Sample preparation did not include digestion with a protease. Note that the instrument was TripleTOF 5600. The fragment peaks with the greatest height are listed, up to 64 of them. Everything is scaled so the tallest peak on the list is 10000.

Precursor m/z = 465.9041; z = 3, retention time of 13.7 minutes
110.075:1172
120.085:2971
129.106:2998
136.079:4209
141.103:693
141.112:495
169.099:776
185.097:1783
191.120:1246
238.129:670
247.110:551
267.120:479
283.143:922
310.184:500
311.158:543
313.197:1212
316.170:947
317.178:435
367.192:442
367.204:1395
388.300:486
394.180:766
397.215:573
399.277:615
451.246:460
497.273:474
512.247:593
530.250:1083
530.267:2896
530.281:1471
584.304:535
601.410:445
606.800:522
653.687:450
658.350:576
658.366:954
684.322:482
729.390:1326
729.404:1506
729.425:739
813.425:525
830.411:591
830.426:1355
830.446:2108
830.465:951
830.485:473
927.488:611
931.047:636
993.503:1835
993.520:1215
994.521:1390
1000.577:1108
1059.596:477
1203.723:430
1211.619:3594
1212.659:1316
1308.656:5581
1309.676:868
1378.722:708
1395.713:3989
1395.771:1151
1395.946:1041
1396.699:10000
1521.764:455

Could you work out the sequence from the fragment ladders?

The precursor ion (m/z 465.9041, charge 3+) has a neutral mass of 1394.690 Da.

y ladder, starting at 19.018 for water plus a proton, read from the C-terminus:
y2 310.184: +291.166 = tentatively K + Y, order unknown
y3 367.192: +57.008 = G
y4 530.267: +163.075 = Y
y5 658.350: +128.083 = K
y6 729.390: +71.040 = A
y7 830.446: +101.056 = T
y8 993.503: +163.057 = Y
y10 1211.619: +218.116 = tentatively A + F, order unknown
y11 1308.656: +97.037 = P
End of the y ladder to MH+: 87.04 = S

These steps get as far as SP<218.116>YTAKYG<291.166>, leaving the gaps open.

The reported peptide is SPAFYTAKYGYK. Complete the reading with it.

218.116 Da is AF, whose residues add up to 218.106.
291.166 Da is YK, whose residues add up to 291.158.
Whole peptide: calculated 1394.687 Da, measured 1394.690.

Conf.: 0.99
Identified fragments:
m/z 310.18: y2
m/z 367.19: y3
m/z 530.27: y4
m/z 658.35: y5
m/z 729.39: y6
m/z 830.45: y7
m/z 993.50: y8
m/z 497.27: y8^2+
m/z 1211.62: y10
m/z 1308.66: y11
m/z 185.10: b2
m/z 129.11: y1-H2O
m/z 512.25: y4-H2O
m/z 813.43: y7-NH3
m/z 238.13: b3-H2O
m/z 1395.71: prec
m/z 316.17: internal PAF
m/z 136.08: imm Y
m/z 317.18: internal PAF 13C
m/z 994.52: y8 13C
m/z 1309.68: y11 13C